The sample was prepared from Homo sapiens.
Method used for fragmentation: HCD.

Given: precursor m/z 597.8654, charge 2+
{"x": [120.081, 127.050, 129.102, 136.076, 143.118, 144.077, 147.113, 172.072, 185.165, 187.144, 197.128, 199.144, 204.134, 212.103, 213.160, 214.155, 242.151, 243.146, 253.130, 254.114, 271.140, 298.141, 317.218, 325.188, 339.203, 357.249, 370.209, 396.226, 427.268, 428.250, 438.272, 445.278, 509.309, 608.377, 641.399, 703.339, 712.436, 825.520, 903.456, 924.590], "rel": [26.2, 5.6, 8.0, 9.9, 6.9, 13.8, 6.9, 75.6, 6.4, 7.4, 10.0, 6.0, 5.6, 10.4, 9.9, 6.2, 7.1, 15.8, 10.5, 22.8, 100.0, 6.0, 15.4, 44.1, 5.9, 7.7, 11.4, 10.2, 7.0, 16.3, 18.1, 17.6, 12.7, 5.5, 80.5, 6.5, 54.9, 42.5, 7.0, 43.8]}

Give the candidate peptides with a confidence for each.
NGVVLAPVQLGK 99%

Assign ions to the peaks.
y1-H2O (129.102), a2 (144.077), y1 (147.113), b2 (172.072), int VL-CO (185.165), int PV (197.128), int VV (199.144), y2 (204.134), int VL (213.160), int QL-CO (214.155), int QL (242.151), a3 (243.146), b3-H2O (253.130), b3-NH3 (254.114), b3 (271.140), y3 (317.218), int PVQ (325.188), b4 (370.209), int APVQ (396.226), y4-H2O (427.268), y4-NH3 (428.250), int PVQL (438.272), y4 (445.278), y6 (641.399), y7 (712.436), y8 (825.520), y9 (924.590)

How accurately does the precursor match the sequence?
Error +2.5 ppm vs. calculated m/z 597.8639.

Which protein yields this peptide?
Cytoplasmic dynein 1 heavy chain 1 (DYNC1H1, Q14204), residues 2646 to 2657.

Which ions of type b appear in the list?
b2, b3 and b4.